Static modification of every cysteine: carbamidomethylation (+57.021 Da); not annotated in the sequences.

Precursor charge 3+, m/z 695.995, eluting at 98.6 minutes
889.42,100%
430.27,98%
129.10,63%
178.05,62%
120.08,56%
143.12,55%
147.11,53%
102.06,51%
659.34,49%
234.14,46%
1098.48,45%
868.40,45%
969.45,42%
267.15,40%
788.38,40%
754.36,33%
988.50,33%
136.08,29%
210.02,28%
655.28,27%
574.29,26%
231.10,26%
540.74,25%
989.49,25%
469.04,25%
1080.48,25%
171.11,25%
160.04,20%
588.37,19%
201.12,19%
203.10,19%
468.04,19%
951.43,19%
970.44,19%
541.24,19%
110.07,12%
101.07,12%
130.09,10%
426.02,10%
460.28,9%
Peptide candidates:
1. AVSMHEVNTEVTENDPVSK | confident
Mods: none; Theoretical neutral mass: 2084.9684 Da; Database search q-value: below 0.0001; Protein: Sodium/calcium exchanger 1 (SLC8A1, P32418); Location: 390-408; Organism: Homo sapiens
Ions assigned: 102.06 = immonium E, 110.07 = immonium H, 129.10 = y1-H2O, 130.09 = y1-NH3, 143.12 = a2, 147.11 = y1, 171.11 = b2, 201.12 = int. VT, 203.10 = int. TE-CO, 231.10 = int. TE, 234.14 = y2, 430.27 = y4, 540.74 = b10-H2O++, 541.24 = b10-NH3++, 655.28 = b6, 659.34 = y6, 754.36 = b7, 788.38 = y7, 868.40 = b8, 889.42 = y8, 951.43 = b9-H2O, 969.45 = b9, 970.44 = b18++, 988.50 = y9, 1080.48 = b10-H2O, 1098.48 = b10

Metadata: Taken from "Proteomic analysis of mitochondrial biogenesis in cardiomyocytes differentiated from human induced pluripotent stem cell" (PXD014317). Organisms in this study: Homo sapiens and Mus musculus. Experimental condition: material: iPSC-derived cardiomyocytes; time: day 105 of differentiation; extract: mitochondria-enriched protein extract. The digest was prepared with trypsin. Acquired on Q Exactive.